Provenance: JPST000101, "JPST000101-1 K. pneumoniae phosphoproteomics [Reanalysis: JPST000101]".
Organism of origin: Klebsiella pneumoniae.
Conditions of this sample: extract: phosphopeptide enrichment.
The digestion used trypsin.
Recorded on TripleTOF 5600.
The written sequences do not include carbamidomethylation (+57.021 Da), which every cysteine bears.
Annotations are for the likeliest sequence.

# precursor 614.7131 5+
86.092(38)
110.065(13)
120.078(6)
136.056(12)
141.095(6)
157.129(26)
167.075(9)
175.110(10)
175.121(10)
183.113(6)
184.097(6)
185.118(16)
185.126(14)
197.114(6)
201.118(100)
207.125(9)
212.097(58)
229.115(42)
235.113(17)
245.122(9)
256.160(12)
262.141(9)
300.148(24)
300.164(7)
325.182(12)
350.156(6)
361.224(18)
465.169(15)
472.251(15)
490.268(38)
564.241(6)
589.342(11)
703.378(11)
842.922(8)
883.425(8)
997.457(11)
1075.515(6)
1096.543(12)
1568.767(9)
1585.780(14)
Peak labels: b2 at 229.115, y4 at 490.268, y3 at 361.224, y4-18 at 472.251, y14 at 1585.780, y5 at 589.342, y6 at 703.378, y1 at 175.121, y14-17 at 1568.767, y2-17 at 245.122, y15(2+) at 842.922, b3 at 300.164
Shortlist:
#1 DIALAIPNIPHDDVPVGRDENDNVEVSR, strong, 90%
Theoretical neutral mass: 3068.5163 Da | Precursor mass error: +4.2 ppm | Backbone bonds with an ion: 9 of 27 | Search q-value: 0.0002